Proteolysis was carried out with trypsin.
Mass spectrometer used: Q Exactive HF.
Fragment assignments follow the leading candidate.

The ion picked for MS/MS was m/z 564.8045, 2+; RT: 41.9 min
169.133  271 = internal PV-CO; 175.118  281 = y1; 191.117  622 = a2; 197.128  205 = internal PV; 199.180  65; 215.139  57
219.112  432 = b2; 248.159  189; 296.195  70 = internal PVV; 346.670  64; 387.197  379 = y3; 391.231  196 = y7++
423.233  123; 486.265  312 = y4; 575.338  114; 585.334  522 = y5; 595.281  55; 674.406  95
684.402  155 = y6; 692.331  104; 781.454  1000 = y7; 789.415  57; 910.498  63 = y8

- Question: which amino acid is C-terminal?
  Arginine (R).

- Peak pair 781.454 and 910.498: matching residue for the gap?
  The interval measures 129.044 and matches glutamate (E), residue mass 129.043.

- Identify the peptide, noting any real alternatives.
  1) AFEPVVVPDR (secure)

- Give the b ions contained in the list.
  b2.

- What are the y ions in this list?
  y1, y3, y4, y5, y6, y7 and y8.

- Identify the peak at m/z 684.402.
  For m/z 684.402, the assignment is y6: the last 6 residues (VVVPDR), charge 1+.

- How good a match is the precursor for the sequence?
  Referenced to the computed m/z of 564.8060, the error is -2.7 ppm.